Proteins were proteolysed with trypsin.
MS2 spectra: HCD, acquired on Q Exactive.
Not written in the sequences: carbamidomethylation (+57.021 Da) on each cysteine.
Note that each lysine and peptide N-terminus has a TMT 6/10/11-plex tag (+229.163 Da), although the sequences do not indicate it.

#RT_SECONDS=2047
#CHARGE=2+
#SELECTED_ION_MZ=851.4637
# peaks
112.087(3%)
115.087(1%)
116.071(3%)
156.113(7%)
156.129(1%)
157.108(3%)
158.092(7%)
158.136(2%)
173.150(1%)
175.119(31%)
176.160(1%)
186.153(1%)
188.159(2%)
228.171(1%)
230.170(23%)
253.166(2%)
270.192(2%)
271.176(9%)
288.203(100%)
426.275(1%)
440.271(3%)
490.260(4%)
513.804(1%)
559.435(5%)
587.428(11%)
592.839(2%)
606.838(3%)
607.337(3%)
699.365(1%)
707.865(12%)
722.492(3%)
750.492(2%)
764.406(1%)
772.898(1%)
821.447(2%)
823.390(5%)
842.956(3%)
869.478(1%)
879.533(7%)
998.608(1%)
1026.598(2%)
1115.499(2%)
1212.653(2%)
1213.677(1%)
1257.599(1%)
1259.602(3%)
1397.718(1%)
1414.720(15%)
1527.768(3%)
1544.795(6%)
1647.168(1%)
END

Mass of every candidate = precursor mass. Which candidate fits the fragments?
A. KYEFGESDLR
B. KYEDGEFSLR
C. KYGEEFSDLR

Option A, KYEFGESDLR. Matched b and y ion counts: 14 for A, 10 for B and 11 for C.

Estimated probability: 99%
Assignments:
immonium R-NH3	112.087
y1-H2O	157.108
y1-NH3	158.092
y1	175.119
cleaved tag	230.170
y2-H2O	270.192
y2-NH3	271.176
y2	288.203
y4	490.260
a1	559.435
b1	587.428
b6(2+)	606.838
b6(2+) isotope	607.337
b8(2+)	707.865
a2	722.492
b2	750.492
b9(2+)	764.406
y7	823.390
precursor-NH3(2+)	842.956
b3	879.533
a4	998.608
b4	1026.598
y9	1115.499
b6	1212.653
b8	1414.720